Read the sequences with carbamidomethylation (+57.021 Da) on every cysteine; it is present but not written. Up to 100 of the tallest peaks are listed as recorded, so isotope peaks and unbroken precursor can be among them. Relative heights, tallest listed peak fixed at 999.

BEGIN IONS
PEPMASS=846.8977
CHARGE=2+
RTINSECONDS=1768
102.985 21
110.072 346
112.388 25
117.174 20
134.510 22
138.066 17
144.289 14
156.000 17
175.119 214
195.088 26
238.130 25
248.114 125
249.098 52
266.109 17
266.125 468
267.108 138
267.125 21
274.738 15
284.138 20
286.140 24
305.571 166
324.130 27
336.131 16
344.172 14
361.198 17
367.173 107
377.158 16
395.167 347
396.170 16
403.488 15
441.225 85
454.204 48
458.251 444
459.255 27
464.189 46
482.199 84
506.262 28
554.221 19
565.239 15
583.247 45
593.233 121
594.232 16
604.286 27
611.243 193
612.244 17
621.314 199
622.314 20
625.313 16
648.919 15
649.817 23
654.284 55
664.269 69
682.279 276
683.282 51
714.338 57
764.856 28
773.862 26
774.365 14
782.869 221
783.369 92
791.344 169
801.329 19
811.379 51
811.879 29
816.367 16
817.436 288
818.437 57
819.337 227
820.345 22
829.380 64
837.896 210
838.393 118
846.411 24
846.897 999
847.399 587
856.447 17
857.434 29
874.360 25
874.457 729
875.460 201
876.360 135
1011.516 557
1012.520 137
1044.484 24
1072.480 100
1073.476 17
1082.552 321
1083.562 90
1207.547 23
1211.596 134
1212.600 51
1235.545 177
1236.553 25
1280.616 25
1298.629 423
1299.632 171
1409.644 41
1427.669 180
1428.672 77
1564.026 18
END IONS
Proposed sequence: AGHESEAHGPVYPWR (confident)
Calculated monoisotopic mass: 1691.7805 Da
Precursor mass error: +0.2 ppm
Matched intensity: 94%
Neutral mass: 1691.781 Da
Peak labels:
846.897: parent²⁺
874.457: y7
847.399: parent²⁺+i
1011.516: y8
266.125: b3
458.251: y3
1298.629: y11
395.167: b4
110.072: Imm-H
1082.552: y9
817.436: y6
682.279: b7
819.337: b8
782.869: y13²⁺
175.119: y1
837.896: parent-H2O²⁺
875.460: y7+i
621.314: y4
611.243: b6
1427.669: y12
1235.545: b12
1299.632: y11+i
791.344: a8
267.108: internal-HE
1012.520: y8+i
876.360: b9
1211.596: y10
248.114: b3-H2O
593.233: b6-H2O
838.393: parent-H2O²⁺+i
367.173: a4
1072.480: b11
783.369: y13²⁺+i
1083.562: y9+i
441.225: y3-NH3
482.199: b5
1428.672: y12+i
664.269: b7-H2O
714.338: y12²⁺
818.437: y6+i
654.284: a7
249.098: internal-HE-H2O
1212.600: y10+i
683.282: b7+i
811.379: y14²⁺
454.204: a5
464.189: b5-H2O
583.247: a6
857.434: y7-NH3
811.879: y14²⁺+i
506.262: y8²⁺
459.255: y3+i
324.130: internal-GHE
604.286: y4-NH3
195.088: internal-GH
773.862: y13-H2O²⁺
1280.616: y11-H2O
238.130: a3
1236.553: b12+i
1044.484: a11
1207.547: a12
649.817: y11²⁺
820.345: b8+i
267.125: b3+i
622.314: y4+i
284.138: internal-PW
801.329: b8-H2O
1073.476: b11+i
612.244: b6+i
361.198: y2
396.170: b4+i
594.232: b6-H2O+i
377.158: b4-H2O
774.365: y13-H2O²⁺+i
344.172: y2-NH3

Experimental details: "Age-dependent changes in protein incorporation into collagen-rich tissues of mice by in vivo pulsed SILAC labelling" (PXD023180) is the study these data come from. The sample was sourced from Mus musculus. Sample conditions: treatment: pulsed SILAC heavy lysine diet. Digestion of the proteins employed trypsin. Fragmentation method: HCD.